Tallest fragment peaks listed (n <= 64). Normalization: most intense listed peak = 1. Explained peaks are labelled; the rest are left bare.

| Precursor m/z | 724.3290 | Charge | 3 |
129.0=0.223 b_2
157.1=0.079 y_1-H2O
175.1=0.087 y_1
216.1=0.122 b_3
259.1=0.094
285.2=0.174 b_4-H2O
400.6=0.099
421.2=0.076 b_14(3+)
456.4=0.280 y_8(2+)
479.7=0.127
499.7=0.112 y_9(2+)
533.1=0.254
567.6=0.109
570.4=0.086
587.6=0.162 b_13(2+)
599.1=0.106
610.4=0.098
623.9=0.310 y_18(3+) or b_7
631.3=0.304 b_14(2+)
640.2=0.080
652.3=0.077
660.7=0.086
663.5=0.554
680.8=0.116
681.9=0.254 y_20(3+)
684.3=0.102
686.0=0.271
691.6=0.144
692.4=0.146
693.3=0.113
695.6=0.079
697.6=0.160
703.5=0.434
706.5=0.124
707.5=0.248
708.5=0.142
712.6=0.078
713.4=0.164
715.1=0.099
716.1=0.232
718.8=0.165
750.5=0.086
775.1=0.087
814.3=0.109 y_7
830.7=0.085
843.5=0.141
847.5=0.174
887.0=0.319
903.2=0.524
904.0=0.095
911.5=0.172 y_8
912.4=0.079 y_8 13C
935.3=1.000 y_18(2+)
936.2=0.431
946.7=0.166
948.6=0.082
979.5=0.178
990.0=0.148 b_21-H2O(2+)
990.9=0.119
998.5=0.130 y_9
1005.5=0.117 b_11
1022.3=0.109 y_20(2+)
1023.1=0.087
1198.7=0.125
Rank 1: GASSPSHRPAGPASPSC(+57.02)TM(+15.99)SGR 99%
Mods: carbamidomethylation on C17 and oxidation on M19
Elemental formula: C85H139N31O32S2
Monoisotopic mass: 2169.9644 Da
Mass error: +0.4 ppm
Taxon: Toxoplasma gondii
Stretches of unproven order: G1-A2, P5-G11, P12-A13, S16-G21

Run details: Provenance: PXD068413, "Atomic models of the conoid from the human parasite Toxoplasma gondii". The sample originates from Toxoplasma gondii. Enzyme: trypsin. The instrument was Orbitrap Eclipse. The fragment scans are low resolution (about ±0.5 m/z).